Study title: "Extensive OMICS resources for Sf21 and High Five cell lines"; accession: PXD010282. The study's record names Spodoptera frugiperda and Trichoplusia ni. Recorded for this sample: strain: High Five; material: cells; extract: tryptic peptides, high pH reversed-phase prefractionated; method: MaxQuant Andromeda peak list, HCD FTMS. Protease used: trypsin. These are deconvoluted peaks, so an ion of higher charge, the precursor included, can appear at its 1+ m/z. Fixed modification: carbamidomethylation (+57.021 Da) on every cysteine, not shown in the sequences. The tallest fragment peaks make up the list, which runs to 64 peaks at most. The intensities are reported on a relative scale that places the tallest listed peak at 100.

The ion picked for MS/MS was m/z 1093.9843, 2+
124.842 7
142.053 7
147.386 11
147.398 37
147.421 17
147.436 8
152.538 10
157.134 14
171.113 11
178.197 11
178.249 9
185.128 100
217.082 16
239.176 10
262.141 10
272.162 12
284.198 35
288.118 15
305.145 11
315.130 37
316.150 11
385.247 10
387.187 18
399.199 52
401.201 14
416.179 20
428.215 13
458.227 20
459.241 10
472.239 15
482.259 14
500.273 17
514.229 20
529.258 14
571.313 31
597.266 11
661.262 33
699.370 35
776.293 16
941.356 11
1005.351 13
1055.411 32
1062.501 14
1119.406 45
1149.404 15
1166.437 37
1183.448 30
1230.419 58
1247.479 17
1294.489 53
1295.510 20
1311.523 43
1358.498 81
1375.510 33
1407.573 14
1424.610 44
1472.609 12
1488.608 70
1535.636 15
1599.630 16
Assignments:
a2 157.13
internal AV 171.11
b2 185.13
internal TD 217.08
y2 262.14
internal AVT 272.16
b3 284.20
internal TDA 288.12
internal DAQ 315.13
internal VTD 316.15
b4 385.25
internal AVTD 387.19
y3 399.20
internal TDAQ 416.18
internal DAQL 428.22
b5-H2O 482.26
b5 500.27
y4 514.23
b6 571.31
y5-CH4SO 597.27
y5 661.26
b7 699.37
y6 776.29
y8 1005.35
y9-CH4SO 1055.41
y9 1119.41
y10-NH3 1230.42
y10 1247.48
y11-CH4SO 1311.52
y11-NH3 1358.50
y11 1375.51
y12-CH4SO 1424.61
y12 1488.61
y13-NH3 1599.63
Putative peptide: IAVTDAQLQQNNDDM(+15.99)DHDK (0.99)
Theoretical neutral mass: 2185.9546 Da; Explained intensity: 70%; Cleavages seen: 15 of 18; Protein: E1 ubiquitin-activating enzyme (LOC113501820, A0A7E5WEQ8); Position in protein: 795-813; Taxon: Trichoplusia ni; Measured neutral mass: 2185.954 Da; Order not shown by the fragments: I1-A2, N12-D13, D18-K19